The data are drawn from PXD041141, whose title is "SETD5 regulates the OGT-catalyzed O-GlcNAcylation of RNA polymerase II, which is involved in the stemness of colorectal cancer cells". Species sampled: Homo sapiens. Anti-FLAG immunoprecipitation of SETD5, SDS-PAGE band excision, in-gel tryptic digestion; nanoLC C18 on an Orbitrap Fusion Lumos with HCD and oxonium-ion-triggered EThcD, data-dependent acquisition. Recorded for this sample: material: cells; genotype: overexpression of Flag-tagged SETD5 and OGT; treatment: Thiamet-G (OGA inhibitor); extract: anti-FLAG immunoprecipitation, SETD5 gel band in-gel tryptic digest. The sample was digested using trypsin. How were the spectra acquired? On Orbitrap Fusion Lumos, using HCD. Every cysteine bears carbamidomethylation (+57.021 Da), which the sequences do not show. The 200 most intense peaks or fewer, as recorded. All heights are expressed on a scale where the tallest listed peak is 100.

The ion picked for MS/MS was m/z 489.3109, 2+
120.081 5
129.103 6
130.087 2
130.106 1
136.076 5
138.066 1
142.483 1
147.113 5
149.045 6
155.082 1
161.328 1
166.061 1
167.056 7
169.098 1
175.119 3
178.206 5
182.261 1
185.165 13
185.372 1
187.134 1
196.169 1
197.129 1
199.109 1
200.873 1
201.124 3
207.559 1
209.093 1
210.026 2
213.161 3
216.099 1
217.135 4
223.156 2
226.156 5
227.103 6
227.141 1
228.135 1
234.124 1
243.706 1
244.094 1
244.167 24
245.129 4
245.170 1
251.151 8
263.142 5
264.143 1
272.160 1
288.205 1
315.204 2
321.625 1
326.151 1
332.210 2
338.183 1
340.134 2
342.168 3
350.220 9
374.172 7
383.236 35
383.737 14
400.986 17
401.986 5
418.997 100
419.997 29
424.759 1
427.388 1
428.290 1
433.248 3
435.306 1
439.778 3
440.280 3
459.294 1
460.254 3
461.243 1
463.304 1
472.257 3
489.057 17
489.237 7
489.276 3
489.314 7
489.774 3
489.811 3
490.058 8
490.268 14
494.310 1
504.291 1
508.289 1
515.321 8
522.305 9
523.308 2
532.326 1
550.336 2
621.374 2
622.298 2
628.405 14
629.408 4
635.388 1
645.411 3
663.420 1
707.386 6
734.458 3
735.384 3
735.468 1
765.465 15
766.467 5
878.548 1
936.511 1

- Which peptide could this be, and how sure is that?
  VIHLSLAPK [99%]

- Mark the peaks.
  129.10 -> y1-H2O; 130.09 -> y1-NH3; 130.11 -> y1-H2O M+1; 147.11 -> y1; 185.17 -> a2; 213.16 -> b2; 226.16 -> y2-H2O; 227.14 -> y2-NH3; 244.17 -> y2; 245.17 -> y2 M+1; 272.16 -> SLA internal; 315.20 -> y3; 332.21 -> b6 2+; 338.18 -> HLS internal; 350.22 -> b3; 383.24 -> y7 2+; 383.74 -> y7 2+ M+1; 428.29 -> y4; 439.78 -> y8 2+; 440.28 -> y8 2+ M+1; 463.30 -> b4; 489.31 -> precursor 2+; 489.81 -> precursor 2+ M+1; 515.32 -> y5; 532.33 -> b5-H2O; 550.34 -> b5; 628.41 -> y6; 629.41 -> y6 M+1; 645.41 -> b6-H2O; 663.42 -> b6; 734.46 -> b7; 735.47 -> b7 M+1; 765.47 -> y7; 766.47 -> y7 M+1; 878.55 -> y8

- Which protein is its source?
  Protein RRP5 homolog (PDCD11, Q14690), residues 1821 to 1829.

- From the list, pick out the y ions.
  y1, y2, y3, y4, y5, y6, y7 and y8.